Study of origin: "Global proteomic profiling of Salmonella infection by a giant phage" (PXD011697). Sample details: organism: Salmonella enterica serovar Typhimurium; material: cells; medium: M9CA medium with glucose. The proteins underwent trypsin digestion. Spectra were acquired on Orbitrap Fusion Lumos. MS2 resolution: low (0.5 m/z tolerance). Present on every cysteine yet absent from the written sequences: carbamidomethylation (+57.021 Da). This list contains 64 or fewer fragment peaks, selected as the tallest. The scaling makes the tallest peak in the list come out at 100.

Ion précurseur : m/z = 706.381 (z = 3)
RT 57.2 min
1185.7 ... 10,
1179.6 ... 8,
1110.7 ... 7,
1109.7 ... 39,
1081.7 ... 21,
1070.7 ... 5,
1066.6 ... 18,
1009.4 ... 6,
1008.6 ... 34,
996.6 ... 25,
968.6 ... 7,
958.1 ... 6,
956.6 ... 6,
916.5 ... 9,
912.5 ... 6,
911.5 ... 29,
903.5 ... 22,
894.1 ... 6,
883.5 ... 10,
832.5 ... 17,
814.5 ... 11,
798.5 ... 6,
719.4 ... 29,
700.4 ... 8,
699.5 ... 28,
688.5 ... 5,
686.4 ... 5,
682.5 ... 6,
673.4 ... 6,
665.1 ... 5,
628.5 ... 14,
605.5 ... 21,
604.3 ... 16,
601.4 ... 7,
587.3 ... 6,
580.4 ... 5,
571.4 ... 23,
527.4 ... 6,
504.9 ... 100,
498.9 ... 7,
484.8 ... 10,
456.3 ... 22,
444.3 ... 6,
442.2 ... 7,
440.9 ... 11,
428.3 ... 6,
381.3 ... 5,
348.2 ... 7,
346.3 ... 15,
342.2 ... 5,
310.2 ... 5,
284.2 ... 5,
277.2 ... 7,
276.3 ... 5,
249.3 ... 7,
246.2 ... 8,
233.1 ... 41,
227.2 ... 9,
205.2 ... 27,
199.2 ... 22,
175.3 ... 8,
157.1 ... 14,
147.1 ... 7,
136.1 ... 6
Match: MAQGERPLILPPDAPMRPK, probability 0.99
Modifications: none
Theoretical neutral mass: 2116.1285 Da
Explained intensity: 45%
Bonds covered: 11 of 18
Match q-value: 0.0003
Observed mass: 2116.121 Da
Fragment ions:
1185.7 ... 10 <unknown>,
1179.6 ... 8 <unknown>,
1110.7 ... 7 <b10 13C>,
1109.7 ... 39 <b10>,
1081.7 ... 21 <unknown>,
1070.7 ... 5 <unknown>,
1066.6 ... 18 <unknown>,
1009.4 ... 6 <y9 13C>,
1008.6 ... 34 <y9>,
996.6 ... 25 <b9>,
968.6 ... 7 <unknown>,
958.1 ... 6 <y17 2+>,
956.6 ... 6 <unknown>,
916.5 ... 9 <unknown>,
912.5 ... 6 <y8 13C>,
911.5 ... 29 <y8>,
903.5 ... 22 <unknown>,
894.1 ... 6 <y16 2+>,
883.5 ... 10 <b8>,
832.5 ... 17 <unknown>,
814.5 ... 11 <y7>,
798.5 ... 6 <unknown>,
719.4 ... 29 <unknown>,
700.4 ... 8 <y6 13C>,
699.5 ... 28 <y6>,
688.5 ... 5 <unknown>,
686.4 ... 5 <unknown>,
682.5 ... 6 <y6-NH3>,
673.4 ... 6 <b6>,
665.1 ... 5 <unknown>,
628.5 ... 14 <y5>,
605.5 ... 21 <unknown>,
604.3 ... 16 <unknown>,
601.4 ... 7 <unknown>,
587.3 ... 6 <unknown>,
580.4 ... 5 <unknown>,
571.4 ... 23 <unknown>,
527.4 ... 6 <unknown>,
504.9 ... 100 <y9 2+>,
498.9 ... 7 <b9 2+>,
484.8 ... 10 <unknown>,
456.3 ... 22 <y8 2+>,
444.3 ... 6 <unknown>,
442.2 ... 7 <b8 2+>,
440.9 ... 11 <unknown>,
428.3 ... 6 <unknown>,
381.3 ... 5 <unknown>,
348.2 ... 7 <unknown>,
346.3 ... 15 <unknown>,
342.2 ... 5 <unknown>,
310.2 ... 5 <unknown>,
284.2 ... 5 <unknown>,
277.2 ... 7 <unknown>,
276.3 ... 5 <unknown>,
249.3 ... 7 <unknown>,
246.2 ... 8 <unknown>,
233.1 ... 41 <unknown>,
227.2 ... 9 <y2-NH3>,
205.2 ... 27 <unknown>,
199.2 ... 22 <unknown>,
175.3 ... 8 <unknown>,
157.1 ... 14 <unknown>,
147.1 ... 7 <y1>,
136.1 ... 6 <unknown>